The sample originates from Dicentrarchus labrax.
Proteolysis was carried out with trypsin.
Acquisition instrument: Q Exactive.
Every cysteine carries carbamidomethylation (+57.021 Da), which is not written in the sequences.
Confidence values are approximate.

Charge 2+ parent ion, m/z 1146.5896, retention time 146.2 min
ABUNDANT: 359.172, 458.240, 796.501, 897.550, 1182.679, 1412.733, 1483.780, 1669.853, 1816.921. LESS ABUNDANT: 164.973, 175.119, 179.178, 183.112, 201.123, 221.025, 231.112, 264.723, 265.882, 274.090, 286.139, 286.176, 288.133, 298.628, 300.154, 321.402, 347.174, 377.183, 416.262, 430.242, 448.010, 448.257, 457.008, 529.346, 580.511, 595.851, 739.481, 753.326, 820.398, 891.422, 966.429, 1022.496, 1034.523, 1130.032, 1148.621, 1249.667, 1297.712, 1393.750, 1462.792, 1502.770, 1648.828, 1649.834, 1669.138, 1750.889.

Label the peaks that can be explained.
175.119 = y1 | 183.112 = int. TV-18 | 201.123 = int. TV | 286.139 = int. DGL | 359.172 = b4-18 | 377.183 = b4 | 416.262 = y3 | 458.240 = b5-18 | 529.346 = y4 | 739.481 = y6 | 796.501 = y7 | 897.550 = y8 | 1182.679 = y11 | 1297.712 = y12 | 1412.733 = y13 | 1483.780 = y14 | 1669.853 = y15 | 1816.921 = y16

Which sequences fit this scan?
{"AGFTVFWADDGLDTGPILLQR": "secure, 99%"}